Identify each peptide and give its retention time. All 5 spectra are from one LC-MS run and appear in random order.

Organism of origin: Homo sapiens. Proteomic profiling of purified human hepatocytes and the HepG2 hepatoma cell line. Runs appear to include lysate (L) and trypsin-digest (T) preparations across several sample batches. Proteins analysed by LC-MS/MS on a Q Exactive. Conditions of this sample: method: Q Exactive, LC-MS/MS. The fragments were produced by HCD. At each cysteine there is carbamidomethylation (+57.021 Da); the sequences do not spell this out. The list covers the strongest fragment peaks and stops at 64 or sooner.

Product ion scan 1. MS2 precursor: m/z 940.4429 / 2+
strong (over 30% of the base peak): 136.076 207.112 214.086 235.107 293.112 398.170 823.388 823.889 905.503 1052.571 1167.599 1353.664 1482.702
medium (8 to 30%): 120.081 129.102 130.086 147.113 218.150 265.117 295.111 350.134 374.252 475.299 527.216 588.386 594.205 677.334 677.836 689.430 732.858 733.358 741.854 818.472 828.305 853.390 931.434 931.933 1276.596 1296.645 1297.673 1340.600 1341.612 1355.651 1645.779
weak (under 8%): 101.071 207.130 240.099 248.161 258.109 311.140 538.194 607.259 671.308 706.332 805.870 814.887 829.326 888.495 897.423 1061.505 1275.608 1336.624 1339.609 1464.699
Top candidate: SFYEGEDFSETLTRAK
ID confidence: 99%
Alternatives: nothing close
Peak labels: y1 = 147.113, y2 = 218.150, y3 = 374.252, y4 = 475.299, y5 = 588.386, y6 = 689.430, y7 = 818.472, y8 = 905.503, y9 = 1052.571, y10 = 1167.599, y11 = 1296.645, y12 = 1353.664, y12++ = 677.334, y13 = 1482.702, y13++ = 741.854, y14 = 1645.779, y14++ = 823.388, b2 = 235.107, b3 = 398.170, b4 = 527.216, b7 = 828.305, y1-H2O = 129.102, y1-NH3 = 130.086, y12-NH3 = 1336.624, y13-H2O = 1464.699, y13-H2O++ = 732.858, a2 = 207.112, prec-H2O++ = 931.434, prec-NH3++ = 931.933, internal YE-CO = 265.117, internal YE = 293.112, internal FY = 311.140, internal YEG = 350.134, imm. F = 120.081, imm. Y = 136.076, y12++ 13C = 677.836, y13-H2O++ 13C = 733.358, y14++ 13C = 823.889
Eluted at 99.6 min

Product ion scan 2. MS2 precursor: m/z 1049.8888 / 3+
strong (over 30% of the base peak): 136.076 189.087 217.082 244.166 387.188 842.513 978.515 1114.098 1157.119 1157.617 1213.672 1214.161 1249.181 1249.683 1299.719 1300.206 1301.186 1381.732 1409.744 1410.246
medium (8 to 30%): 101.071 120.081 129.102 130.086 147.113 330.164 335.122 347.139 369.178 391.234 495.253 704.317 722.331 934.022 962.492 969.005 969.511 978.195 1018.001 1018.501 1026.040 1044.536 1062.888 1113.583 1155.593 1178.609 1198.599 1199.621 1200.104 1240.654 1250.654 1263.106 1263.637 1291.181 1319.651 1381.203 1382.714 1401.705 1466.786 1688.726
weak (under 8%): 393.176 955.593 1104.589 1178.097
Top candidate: SEIGYTALSETESPRLFSSHLPIQLFPK
ID confidence: 99%
Alternatives: nothing close
Peak labels: y1 = 147.113, y2 = 244.166, y3 = 391.234, y7 = 842.513, y8 = 955.593, y16++ = 934.022, y19++ = 1113.583, y20++ = 1157.119, y21++ = 1213.672, y22++ = 1249.181, y23++ = 1299.719, y25++ = 1409.744, b2 = 217.082, b3 = 330.164, b4 = 387.188, b7 = 722.331, y1-H2O = 129.102, y1-NH3 = 130.086, y11-NH3 = 1249.683, y19-H2O++ = 1104.589, y22-NH3++ = 1240.654, y23-NH3++ = 1291.181, b4-H2O = 369.178, b7-H2O = 704.317, a2 = 189.087, internal GYTA = 393.176, imm. Q = 101.071, imm. F = 120.081, imm. Y = 136.076, y20++ 13C = 1157.617, y25++ 13C = 1410.246
Eluted at 203.1 min

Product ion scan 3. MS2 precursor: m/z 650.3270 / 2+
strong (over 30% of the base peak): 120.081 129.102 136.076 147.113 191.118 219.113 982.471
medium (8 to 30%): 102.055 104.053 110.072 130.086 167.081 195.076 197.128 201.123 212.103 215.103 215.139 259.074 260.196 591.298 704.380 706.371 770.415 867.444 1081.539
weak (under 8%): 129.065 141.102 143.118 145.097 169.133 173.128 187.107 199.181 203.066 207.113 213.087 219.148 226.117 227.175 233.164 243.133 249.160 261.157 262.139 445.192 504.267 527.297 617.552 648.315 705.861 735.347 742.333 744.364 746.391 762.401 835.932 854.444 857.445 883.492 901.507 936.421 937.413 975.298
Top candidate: FAVDYISEDLK
ID confidence: 99%
Alternatives: nothing close
Peak labels: y1 = 147.113, y2 = 260.196, y4 = 504.267, y5 = 591.298, y6 = 704.380, y7 = 867.444, y8 = 982.471, y9 = 1081.539, b2 = 219.113, y1-H2O = 129.102, y1-NH3 = 130.086, a2 = 191.118, internal IS-CO = 173.128, internal VD-CO = 187.107, internal IS = 201.123, internal VD = 215.103, internal ISED = 445.192, imm. E = 102.055, imm. F = 120.081, imm. Y = 136.076
Eluted at 166.2 min

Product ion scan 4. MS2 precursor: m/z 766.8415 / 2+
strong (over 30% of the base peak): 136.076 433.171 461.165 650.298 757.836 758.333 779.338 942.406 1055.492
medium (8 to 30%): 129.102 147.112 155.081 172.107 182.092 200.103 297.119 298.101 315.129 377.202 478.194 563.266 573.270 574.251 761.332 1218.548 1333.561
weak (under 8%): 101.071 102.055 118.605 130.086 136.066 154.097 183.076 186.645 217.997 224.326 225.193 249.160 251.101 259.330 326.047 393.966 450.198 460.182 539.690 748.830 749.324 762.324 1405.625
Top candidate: QADYLYESGETEK
ID confidence: 99%
Alternatives: nothing close
Peak labels: y1 = 147.112, y3 = 377.202, y5 = 563.266, y6 = 650.298, y7 = 779.338, y8 = 942.406, y9 = 1055.492, y10 = 1218.548, y11 = 1333.561, b2 = 200.103, b3 = 315.129, b4 = 478.194, y1-H2O = 129.102, y1-NH3 = 130.086, y7-H2O = 761.332, y7-NH3 = 762.324, b2-H2O = 182.092, b2-NH3 = 183.076, b3-H2O = 297.119, b3-NH3 = 298.101, b4-H2O = 460.182, b4-NH3 = 461.165, b5-H2O = 573.270, b5-NH3 = 574.251, a1 = 101.071, a2 = 172.107, a4 = 450.198, prec-H2O++ = 757.836, prec-NH3++ = 758.333, imm. E = 102.055, imm. Y = 136.076
Eluted at 37.4 min

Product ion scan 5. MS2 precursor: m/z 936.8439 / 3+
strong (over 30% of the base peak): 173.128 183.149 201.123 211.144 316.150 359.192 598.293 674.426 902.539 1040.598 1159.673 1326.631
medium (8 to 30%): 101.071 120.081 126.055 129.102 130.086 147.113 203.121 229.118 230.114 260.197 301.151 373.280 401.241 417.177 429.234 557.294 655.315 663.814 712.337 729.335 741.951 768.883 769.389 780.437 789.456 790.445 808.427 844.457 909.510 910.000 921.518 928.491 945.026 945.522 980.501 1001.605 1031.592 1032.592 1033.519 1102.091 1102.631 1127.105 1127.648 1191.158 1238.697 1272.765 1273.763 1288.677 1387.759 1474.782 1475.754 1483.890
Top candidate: SLDLQGDPRESQPLLGTVIDGMLLLK
ID confidence: 99%
Alternatives: nothing close
Peak labels: y1 = 147.113, y2 = 260.197, y3 = 373.280, y6 = 674.426, y7 = 789.456, y8 = 902.539, y9 = 1001.605, y11 = 1159.673, y12 = 1272.765, y14++ = 741.951, y19++ = 1040.598, b2 = 201.123, b3 = 316.150, b4 = 429.234, b5 = 557.294, b7 = 729.335, b12 = 1326.631, b12++ = 663.814, b13++ = 712.337, b14++ = 768.883, y1-H2O = 129.102, y1-NH3 = 130.086, y19-H2O++ = 1031.592, a2 = 173.128, a4 = 401.241, internal PL-CO = 183.149, internal PL = 211.144, internal LD = 229.118, internal IDGM = 417.177, internal PRESQ = 598.293, imm. Q = 101.071, b14++ 13C = 769.389, y12 13C = 1273.763
Eluted at 210.6 min